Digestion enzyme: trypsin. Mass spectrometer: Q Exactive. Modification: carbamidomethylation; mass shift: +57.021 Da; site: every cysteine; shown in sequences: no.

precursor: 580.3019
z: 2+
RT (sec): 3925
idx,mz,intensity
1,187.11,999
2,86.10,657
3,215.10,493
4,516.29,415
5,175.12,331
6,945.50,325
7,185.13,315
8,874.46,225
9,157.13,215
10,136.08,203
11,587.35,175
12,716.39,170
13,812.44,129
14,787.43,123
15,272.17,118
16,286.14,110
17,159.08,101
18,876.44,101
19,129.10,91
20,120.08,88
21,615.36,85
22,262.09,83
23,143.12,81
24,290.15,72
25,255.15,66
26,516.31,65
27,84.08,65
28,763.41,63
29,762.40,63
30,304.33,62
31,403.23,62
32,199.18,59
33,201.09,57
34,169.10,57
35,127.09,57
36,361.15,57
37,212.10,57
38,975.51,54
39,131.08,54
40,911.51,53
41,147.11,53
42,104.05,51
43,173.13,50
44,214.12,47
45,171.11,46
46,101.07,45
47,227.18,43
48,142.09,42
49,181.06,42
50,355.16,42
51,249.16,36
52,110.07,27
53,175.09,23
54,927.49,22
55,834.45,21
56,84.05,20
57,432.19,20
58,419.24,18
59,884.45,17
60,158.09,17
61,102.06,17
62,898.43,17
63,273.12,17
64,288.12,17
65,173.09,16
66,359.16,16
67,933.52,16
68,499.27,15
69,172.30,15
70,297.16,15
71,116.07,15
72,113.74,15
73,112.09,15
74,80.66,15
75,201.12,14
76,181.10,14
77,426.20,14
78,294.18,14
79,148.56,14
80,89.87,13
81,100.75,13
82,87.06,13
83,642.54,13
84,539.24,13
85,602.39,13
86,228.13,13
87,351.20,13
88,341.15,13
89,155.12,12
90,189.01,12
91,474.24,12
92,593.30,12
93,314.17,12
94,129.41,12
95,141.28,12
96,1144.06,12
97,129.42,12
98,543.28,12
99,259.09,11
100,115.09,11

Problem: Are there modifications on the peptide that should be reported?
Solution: No, none.

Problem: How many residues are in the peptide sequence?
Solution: 11 residues long.

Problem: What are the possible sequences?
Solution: DVASAEALLDR [99%]

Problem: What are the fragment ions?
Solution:
imm(E-H2O)	84.05
imm(L/I)	86.10
imm(E)	102.06
imm(R-NH3)	112.09
internal AS-CO	131.08
internal VA-CO	143.12
internal AL-CO	157.13
y_1-NH3	158.09
internal AS	159.08
internal VA	171.11
internal AE-CO	173.09
y_1	175.12
internal AL	185.13
a_2	187.11
internal LL-CO	199.18
internal AE	201.09
b_2	215.10
internal LL	227.18
y_2-NH3	273.12
b_3	286.14
internal SAE	288.12
y_2	290.15
y_5++	294.18
internal EAL	314.17
b_4-H2O	355.16
internal ASAE	359.16
y_3	403.23
b_5-H2O	426.20
y_4	516.31
y_5	587.35
y_6	716.39
y_7	787.43
y_8	874.46
y_9-H2O	927.49
y_9	945.50